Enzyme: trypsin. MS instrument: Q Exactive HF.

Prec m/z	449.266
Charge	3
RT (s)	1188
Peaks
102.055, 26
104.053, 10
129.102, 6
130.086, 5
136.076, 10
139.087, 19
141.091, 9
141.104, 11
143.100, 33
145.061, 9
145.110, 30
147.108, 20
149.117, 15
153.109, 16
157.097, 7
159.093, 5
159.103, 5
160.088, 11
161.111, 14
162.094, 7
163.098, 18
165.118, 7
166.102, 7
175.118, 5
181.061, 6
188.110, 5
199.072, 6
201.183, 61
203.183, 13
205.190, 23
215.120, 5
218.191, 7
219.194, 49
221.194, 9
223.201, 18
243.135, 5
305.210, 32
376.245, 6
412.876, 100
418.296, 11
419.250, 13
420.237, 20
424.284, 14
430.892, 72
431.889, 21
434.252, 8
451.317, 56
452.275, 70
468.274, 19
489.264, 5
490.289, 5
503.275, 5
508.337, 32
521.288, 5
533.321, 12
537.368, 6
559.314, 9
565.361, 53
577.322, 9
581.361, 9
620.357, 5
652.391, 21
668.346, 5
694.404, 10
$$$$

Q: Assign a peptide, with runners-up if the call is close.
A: (itraq8)-FLESGGK(itraq8)
Estimated confidence: good, 90%

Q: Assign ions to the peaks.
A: 102.055: imm(E); 305.210: cleaved tag; 424.284: a1; 451.317: y1; 452.275: b1; 508.337: y2; 537.368: a2; 565.361: b2; 652.391: y4; 694.404: b3